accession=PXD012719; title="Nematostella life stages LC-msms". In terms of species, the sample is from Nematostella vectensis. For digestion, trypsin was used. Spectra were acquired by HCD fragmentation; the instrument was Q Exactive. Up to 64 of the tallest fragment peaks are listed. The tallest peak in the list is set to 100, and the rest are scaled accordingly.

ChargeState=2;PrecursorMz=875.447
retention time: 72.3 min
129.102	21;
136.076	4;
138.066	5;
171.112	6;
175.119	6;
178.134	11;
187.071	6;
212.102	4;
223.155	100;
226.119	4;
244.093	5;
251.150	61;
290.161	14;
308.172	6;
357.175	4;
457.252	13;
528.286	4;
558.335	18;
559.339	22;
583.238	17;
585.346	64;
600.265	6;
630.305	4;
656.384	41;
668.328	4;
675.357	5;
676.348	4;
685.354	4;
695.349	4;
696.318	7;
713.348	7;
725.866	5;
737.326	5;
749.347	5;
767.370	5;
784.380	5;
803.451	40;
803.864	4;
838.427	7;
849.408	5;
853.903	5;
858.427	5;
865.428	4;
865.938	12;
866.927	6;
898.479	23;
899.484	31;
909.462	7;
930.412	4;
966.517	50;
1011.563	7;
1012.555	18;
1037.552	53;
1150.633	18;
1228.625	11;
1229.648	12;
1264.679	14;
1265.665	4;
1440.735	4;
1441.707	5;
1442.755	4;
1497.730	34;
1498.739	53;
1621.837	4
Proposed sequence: LGEGENLAYFAPANRK (99%)
Calculated mass: 1748.8846 Da
Matched intensity: 40%
Bond coverage: 10 of 15
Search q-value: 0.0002
Organism: Nematostella vectensis
Ions assigned: 129.10 -> y1-H2O, 136.08 -> Y immonium, 171.11 -> b2, 244.09 -> internal GEG, 357.18 -> b4, 583.24 -> b6-NH3, 585.35 -> y5, 600.27 -> b6, 656.38 -> y6, 685.35 -> a7, 696.32 -> b7-NH3, 713.35 -> b7, 725.87 -> y13++, 784.38 -> b8, 803.45 -> y7, 866.93 -> parent-NH3++, 930.41 -> b9-NH3, 966.52 -> y8, 1037.55 -> y9, 1150.63 -> y10, 1264.68 -> y11
Likely also present: HIGPDTDIPAGDIGVGGR, charge 2, m/z 873.94; its peaks: 175.12 -> y1, 251.15 -> b2, 308.17 -> b3, 558.34 -> y6, 849.41 -> b8, 898.48 -> y10, 1011.56 -> y11